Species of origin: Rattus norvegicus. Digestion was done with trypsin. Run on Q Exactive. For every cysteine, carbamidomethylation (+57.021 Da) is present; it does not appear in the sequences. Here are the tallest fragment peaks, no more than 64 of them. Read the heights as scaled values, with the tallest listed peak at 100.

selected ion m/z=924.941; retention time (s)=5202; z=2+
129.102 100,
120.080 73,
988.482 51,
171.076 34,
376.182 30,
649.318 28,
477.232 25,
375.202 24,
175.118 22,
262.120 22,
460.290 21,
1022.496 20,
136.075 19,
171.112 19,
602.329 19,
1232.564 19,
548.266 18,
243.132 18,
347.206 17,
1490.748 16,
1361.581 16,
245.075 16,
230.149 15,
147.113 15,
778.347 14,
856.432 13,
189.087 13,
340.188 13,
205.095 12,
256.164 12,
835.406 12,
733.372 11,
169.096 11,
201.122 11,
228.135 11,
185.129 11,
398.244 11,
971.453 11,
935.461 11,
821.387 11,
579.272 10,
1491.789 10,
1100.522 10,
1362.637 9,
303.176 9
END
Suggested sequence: LGFGLEDEPLETATKDN (confident, 99%)
PTMs: none | Formula: C80H125N19O31 | Intensity explained: 43% | Bonds covered: 10 of 16 | Species: Rattus norvegicus | Stretches of unproven order: L1-G2, F3-G4, D7-E8, P9-L10, K15-N17
Peak labels:
Imm-F: 120.08
b2: 171.11
internal-GFG: 262.12
internal-EPL: 340.19
a4: 347.21
b4: 375.20
y3: 376.18
y4: 477.23
y5: 548.27
y6: 649.32
y7: 778.35
y9-NH3: 971.45
y9: 988.48
y10-NH3: 1100.52
y11: 1232.56
y12: 1361.58